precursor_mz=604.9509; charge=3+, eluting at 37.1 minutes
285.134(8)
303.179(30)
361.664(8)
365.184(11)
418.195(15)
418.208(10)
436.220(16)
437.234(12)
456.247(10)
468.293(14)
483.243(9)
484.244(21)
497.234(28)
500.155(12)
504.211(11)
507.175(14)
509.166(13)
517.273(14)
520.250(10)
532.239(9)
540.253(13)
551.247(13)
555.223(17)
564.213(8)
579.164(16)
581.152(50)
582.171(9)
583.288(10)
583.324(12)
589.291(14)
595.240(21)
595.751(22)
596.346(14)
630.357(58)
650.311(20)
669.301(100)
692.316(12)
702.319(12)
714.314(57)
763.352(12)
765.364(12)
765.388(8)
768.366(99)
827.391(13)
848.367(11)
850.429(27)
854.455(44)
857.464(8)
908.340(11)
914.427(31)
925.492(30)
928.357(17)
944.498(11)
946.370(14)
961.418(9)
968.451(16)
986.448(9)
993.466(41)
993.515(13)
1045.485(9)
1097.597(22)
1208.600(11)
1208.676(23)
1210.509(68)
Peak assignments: b6+ = 669.301; b7+ = 768.366; y6+ = 714.314; y8+ = 914.427; y8-CH4SO+ = 850.429; y6-CH4SO+ = 650.311; y4+ = 436.220; b5+ = 540.253; y5+ = 551.247; y7+ = 827.391; y3+ = 365.184; y4-H2O+ = 418.208; b4+ = 483.243; b9+ = 986.448; y9+ = 1045.485; b2+ = 285.134
Likeliest peptide: HFPTGEVMSIYDAAM(+15.99)K (confidence 0.99)
PTMs: oxidation on M15; Calculated mass: 1811.8222 Da; Error: +4.8 ppm; Bond coverage: 11 of 15; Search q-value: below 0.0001; Source protein: Aconitate hydratase (acnA, A0A0H3CE29); Position in protein: 743-758; Protein's organism: Caulobacter vibrioides; Residues whose order the peaks leave open: H1-F2, P3-T4, A14-K16

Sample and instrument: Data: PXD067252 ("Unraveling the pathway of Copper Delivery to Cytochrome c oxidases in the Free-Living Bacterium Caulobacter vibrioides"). The biological material was derived from Caulobacter vibrioides NA1000. Sample conditions: strain: NA1000; material: whole cells. Proteins were subjected to digestion with trypsin. The spectra were recorded on timsTOF Pro.